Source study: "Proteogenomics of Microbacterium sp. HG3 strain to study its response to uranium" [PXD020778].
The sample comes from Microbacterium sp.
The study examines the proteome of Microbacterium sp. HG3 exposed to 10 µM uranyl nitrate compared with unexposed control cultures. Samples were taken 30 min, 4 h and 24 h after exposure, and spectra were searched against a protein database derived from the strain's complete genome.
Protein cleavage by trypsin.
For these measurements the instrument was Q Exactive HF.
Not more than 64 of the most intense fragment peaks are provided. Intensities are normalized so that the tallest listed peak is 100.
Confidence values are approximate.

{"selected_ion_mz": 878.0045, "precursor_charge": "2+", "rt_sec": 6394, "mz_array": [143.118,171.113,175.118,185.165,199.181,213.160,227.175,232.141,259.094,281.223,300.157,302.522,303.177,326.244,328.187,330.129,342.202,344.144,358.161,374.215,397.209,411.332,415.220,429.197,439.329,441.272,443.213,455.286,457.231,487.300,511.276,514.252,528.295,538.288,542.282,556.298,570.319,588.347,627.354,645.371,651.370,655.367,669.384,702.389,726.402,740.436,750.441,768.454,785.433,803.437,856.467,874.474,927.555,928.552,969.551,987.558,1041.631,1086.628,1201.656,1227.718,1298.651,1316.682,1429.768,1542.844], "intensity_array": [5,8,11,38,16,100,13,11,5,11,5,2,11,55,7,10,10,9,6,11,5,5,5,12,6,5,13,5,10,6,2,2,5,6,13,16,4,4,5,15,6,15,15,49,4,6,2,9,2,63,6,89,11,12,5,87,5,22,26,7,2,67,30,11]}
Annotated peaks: 175.118 y1, 185.165 a2, 199.181 int. LL-CO, 213.160 b2, 227.175 int. LL, 232.141 y2, 303.177 y3, 326.244 b3, 328.187 int. DVL, 330.129 int. DDV, 342.202 int. LID, 344.144 int. IDD, 374.215 y4, 411.332 a4, 439.329 b4, 443.213 int. IDDV, 455.286 int. LLID, 457.231 int. LIDD, 487.300 y5, 588.347 y6, 627.354 y7-H2O, 645.371 y7, 651.370 b6-H2O, 669.384 b6, 702.389 y8, 750.441 b7-H2O, 768.454 b7, 785.433 y9-H2O, 803.437 y9, 856.467 y10-H2O, 874.474 y10, 969.551 y11-H2O, 987.558 y11, 1086.628 y12, 1201.656 y13, 1316.682 y14, 1429.768 y15, 1542.844 y16
Candidates: {"VLLIDDVLATGGTLAAGR": 0.95}
Mods: none
Monoisotopic mass: 1753.9938 Da
Matched intensity: 83%
Cleavages seen: 16 of 17
Order taken from the database: V1-L2